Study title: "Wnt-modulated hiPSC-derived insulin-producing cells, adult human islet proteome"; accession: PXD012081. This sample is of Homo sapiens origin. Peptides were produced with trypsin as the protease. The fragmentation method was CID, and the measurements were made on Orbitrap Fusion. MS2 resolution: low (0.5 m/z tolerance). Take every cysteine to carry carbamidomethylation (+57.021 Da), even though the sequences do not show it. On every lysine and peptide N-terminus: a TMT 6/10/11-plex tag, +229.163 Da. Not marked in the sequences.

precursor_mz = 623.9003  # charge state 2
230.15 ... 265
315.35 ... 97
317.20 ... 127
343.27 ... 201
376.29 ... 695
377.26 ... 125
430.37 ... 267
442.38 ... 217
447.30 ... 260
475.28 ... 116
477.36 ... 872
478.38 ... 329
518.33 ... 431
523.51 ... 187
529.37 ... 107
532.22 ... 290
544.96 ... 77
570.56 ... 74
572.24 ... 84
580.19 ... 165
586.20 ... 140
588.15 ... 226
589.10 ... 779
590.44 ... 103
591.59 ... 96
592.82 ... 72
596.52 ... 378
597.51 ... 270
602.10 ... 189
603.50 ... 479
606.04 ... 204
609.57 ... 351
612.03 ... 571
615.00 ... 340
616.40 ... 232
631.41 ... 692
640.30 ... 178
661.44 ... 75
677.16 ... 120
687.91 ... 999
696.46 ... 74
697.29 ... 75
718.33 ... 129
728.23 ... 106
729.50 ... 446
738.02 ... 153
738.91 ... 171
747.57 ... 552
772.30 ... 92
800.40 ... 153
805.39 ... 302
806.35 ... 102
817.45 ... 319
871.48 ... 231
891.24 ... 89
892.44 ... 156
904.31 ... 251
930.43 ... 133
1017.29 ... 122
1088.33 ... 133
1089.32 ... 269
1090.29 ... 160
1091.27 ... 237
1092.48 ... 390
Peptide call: SLWIAAK
ID confidence: 0.99
Alternative assignments: n/a
PTMs: only the fixed ones; Elemental formula: C54[13C]8H101N11[15N]2O13; Precursor mass error: +0.8 ppm; Protein: DNA polymerase subunit gamma-1 (POLG, P54098); Protein positions: 310-316; Organism: Homo sapiens; Precursor neutral mass: 1245.786 Da; Order taken from the database: none
What each peak is: 317.20 = b1, 376.29 = y1, 377.26 = y1 isotope, 430.37 = b2, 447.30 = y2, 518.33 = y3, 615.00 = precursor-H2O++, 616.40 = b3, 631.41 = y4, 729.50 = b4, 800.40 = b5, 817.45 = y5, 871.48 = b6